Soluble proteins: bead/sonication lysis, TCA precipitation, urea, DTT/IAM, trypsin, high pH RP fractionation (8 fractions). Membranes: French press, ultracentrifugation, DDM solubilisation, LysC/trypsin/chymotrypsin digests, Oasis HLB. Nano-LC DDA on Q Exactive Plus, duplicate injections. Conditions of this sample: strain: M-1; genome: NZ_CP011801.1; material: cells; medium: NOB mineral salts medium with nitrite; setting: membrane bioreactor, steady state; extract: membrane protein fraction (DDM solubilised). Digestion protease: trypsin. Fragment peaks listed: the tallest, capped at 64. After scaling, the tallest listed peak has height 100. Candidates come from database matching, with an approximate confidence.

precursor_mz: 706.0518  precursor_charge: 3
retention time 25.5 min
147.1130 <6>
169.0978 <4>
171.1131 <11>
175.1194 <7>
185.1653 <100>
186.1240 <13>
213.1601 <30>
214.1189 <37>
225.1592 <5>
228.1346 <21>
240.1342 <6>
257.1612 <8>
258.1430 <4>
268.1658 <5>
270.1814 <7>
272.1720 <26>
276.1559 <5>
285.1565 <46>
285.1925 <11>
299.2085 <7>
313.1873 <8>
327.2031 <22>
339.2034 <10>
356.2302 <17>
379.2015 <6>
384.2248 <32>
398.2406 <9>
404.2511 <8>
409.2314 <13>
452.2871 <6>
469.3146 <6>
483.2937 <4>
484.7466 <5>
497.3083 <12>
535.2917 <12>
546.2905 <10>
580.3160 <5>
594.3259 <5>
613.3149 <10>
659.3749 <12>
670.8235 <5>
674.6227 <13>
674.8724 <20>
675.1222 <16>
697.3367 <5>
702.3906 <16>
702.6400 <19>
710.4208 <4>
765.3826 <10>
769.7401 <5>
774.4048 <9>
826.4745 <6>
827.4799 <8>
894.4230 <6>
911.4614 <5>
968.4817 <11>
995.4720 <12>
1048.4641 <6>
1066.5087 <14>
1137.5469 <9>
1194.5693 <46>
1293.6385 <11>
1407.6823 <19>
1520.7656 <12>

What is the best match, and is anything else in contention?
{"IVGGVAVINVGAATETEMKEK": 0.99}

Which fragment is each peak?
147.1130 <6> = y1
169.0978 <4> = none
171.1131 <11> = int(VA)
175.1194 <7> = none
185.1653 <100> = a2
186.1240 <13> = int(NV-CO)
213.1601 <30> = b2
214.1189 <37> = int(NV)
225.1592 <5> = none
228.1346 <21> = int(IN)
240.1342 <6> = none
257.1612 <8> = none
258.1430 <4> = y2-H2O
268.1658 <5> = none
270.1814 <7> = b3
272.1720 <26> = none
276.1559 <5> = y2
285.1565 <46> = int(GGVA)
285.1925 <11> = none
299.2085 <7> = a4
313.1873 <8> = int(VGGV)
327.2031 <22> = b4
339.2034 <10> = none
356.2302 <17> = none
379.2015 <6> = none
384.2248 <32> = int(INVG)
398.2406 <9> = int(AVIN)
404.2511 <8> = y3
409.2314 <13> = none
452.2871 <6> = none
469.3146 <6> = a6
483.2937 <4> = none
484.7466 <5> = none
497.3083 <12> = b6
535.2917 <12> = y4
546.2905 <10> = none
580.3160 <5> = none
594.3259 <5> = none
613.3149 <10> = none
659.3749 <12> = none
670.8235 <5> = none
674.6227 <13> = none
674.8724 <20> = none
675.1222 <16> = none
697.3367 <5> = none
702.3906 <16> = none
702.6400 <19> = none
710.4208 <4> = none
765.3826 <10> = y6
769.7401 <5> = none
774.4048 <9> = none
826.4745 <6> = none
827.4799 <8> = none
894.4230 <6> = y7
911.4614 <5> = none
968.4817 <11> = none
995.4720 <12> = y8
1048.4641 <6> = none
1066.5087 <14> = y9
1137.5469 <9> = y10
1194.5693 <46> = y11
1293.6385 <11> = y12
1407.6823 <19> = y13
1520.7656 <12> = y14

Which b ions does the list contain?
b2, b3, b4 and b6.

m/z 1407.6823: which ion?
m/z 1407.6823 is assigned as y13, that is, the last 13 residues (NVGAATETEMKEK), charge 1+.